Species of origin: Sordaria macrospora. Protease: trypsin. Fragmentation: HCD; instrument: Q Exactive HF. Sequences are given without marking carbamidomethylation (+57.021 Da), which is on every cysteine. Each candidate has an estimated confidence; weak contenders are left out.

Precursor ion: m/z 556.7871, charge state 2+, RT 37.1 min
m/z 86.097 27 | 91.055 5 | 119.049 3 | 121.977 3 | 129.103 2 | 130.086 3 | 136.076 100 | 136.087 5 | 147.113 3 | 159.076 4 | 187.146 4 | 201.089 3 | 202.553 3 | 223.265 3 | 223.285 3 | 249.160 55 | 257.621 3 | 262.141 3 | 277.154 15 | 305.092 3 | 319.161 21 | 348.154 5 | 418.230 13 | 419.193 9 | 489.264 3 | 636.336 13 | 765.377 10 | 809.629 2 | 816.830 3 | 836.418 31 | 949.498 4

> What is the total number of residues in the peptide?
It contains 10 residues.

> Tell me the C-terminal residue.
K, lysine.

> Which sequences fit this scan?
YLAEFAVGDK
Match confidence: confident
Competing matches: nothing close

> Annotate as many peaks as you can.
136.08 = Imm-Y, 249.16 = a2+, 836.42 = y8+, 86.10 = Imm-L/I, 319.16 = y3+, 277.15 = b2+, 636.34 = y6+, 418.23 = y4+, 765.38 = y7+, 419.19 = AEFA internal, 348.15 = AEF internal, 949.50 = y9+, 489.26 = y5+, 201.09 = AE internal, 147.11 = y1+, 262.14 = y2+, 130.09 = y1-NH3+, 129.10 = y1-H2O+